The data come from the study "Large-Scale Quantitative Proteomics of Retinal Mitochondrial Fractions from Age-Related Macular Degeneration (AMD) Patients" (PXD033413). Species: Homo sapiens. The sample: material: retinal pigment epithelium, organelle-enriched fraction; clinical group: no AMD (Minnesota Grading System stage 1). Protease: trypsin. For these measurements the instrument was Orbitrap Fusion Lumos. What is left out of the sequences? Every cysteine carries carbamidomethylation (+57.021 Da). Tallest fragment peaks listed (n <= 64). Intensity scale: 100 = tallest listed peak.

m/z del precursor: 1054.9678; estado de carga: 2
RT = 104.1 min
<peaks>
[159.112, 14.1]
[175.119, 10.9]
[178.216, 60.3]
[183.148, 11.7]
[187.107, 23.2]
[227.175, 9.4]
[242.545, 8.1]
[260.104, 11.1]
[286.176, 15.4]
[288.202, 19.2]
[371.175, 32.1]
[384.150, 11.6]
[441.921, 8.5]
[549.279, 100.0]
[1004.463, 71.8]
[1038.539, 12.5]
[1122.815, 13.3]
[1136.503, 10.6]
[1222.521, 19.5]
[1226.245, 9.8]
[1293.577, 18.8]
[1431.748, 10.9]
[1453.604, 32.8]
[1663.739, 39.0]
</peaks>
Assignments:
- a2, 159.112
- y1, 175.119
- b2, 187.107
- b3, 286.176
- int. CPI, 371.175
- int. GDPN, 384.150
- y4, 549.279
- y8, 1004.463
- y10, 1222.521
- y11, 1293.577
- y12, 1453.604
- y14, 1663.739
Sequences that fit:
- SVVCPICASMPWGDPNYR, probability 99%
Modifications: only the fixed ones; Intensity explained: 68%; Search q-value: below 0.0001; Source protein: E3 ubiquitin-protein ligase RNF114 (RNF114, Q9Y508); Protein positions: 170-187